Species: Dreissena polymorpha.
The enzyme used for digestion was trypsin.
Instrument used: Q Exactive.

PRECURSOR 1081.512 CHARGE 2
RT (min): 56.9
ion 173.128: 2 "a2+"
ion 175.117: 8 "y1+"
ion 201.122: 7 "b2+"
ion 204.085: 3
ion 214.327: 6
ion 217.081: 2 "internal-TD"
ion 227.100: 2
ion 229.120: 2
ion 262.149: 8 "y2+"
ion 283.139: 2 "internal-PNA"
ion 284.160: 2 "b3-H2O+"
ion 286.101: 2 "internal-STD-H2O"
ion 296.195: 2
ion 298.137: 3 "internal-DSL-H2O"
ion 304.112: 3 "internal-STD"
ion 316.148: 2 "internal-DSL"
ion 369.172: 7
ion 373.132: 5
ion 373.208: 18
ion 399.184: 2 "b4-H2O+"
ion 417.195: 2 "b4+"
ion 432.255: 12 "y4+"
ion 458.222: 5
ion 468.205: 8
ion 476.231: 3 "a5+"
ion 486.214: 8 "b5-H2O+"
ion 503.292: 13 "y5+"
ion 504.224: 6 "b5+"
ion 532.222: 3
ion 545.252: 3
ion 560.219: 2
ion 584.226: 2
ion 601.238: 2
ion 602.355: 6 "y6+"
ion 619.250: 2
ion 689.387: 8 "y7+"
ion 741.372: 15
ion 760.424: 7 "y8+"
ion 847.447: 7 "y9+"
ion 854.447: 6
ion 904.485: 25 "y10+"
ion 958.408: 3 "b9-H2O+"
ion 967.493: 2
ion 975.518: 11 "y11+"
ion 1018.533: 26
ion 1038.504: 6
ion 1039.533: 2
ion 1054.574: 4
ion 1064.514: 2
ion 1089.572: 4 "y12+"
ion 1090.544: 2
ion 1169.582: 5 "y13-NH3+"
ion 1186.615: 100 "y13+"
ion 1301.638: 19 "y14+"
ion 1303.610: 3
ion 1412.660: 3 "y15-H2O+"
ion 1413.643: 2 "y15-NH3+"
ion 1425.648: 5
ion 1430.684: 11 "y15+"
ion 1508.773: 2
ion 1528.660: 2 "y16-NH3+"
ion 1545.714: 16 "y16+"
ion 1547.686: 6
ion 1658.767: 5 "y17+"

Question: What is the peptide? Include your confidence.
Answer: ISTDSLDEDPNAGSASVAGLSR
P(correct): 99%

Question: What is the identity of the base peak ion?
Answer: Identity of m/z 1186.615: y13+ - the last 13 residues (PNAGSASVAGLSR), charge 1+.

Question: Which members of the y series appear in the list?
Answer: y1, y2, y4, y5, y6, y7, y8, y9, y10, y11, y12, y13, y14, y15, y16 and y17.

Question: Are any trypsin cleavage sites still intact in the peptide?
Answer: Missed sites: 0.